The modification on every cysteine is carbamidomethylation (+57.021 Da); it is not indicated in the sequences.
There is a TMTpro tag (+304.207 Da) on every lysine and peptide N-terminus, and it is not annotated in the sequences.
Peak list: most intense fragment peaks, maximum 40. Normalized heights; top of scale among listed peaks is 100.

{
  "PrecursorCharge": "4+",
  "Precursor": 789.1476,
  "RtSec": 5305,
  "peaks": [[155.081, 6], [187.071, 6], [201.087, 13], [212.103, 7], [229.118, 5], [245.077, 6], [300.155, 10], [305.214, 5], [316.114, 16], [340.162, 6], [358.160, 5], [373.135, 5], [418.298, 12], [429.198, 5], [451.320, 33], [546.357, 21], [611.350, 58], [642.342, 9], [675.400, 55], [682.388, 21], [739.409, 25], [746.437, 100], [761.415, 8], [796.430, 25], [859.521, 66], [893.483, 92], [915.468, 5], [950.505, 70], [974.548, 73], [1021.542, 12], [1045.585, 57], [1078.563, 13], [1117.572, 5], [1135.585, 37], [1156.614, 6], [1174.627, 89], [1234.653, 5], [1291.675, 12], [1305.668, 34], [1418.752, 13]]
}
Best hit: LQEALDAEMLEDEAGVGGAGPGGACK
Probability correct: 99%
Calculated mass: 3152.5615 Da
Matched intensity: 97%
Bond coverage: 22 of 25
Protein's organism: Rattus norvegicus
Precursor neutral mass: 3152.561 Da
Peak annotations: 451.320 y1 +K, 611.350 y2 +C, 682.388 y3 +A, 739.409 y4 +G, 796.430 y5 +G, 893.483 y6 +P, 950.505 y7 +G, 1021.542 y8 +A, 1078.563 y9 +G, 1135.585 y10 +G, 1234.653 y11 +V, 1291.675 y12 +G, 418.298 b1 +L, 546.357 b2 +Q, 675.400 b3 +E, 746.437 b4 +A, 859.521 b5 +L, 974.548 b6 +D, 1045.585 b7 +A, 1174.627 b8 +E, 1305.668 b9 +M, 1418.752 b10 +L, 1156.614 b8-H2O, 155.081 int(GP), 187.071 int(DA), 201.087 int(EA), 212.103 int(GPG), 229.118 int(LD), 245.077 int(ED), 300.155 int(ALD), 316.114 int(DAE), 358.160 int(LED), 373.135 int(DEAG), 429.198 int(EALD), 305.214 cleaved tag

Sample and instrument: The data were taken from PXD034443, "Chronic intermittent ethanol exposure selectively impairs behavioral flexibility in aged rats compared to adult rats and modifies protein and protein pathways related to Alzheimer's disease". Biological source: Rattus norvegicus. Proteins were cut into peptides with trypsin. Recorded on Q Exactive HF.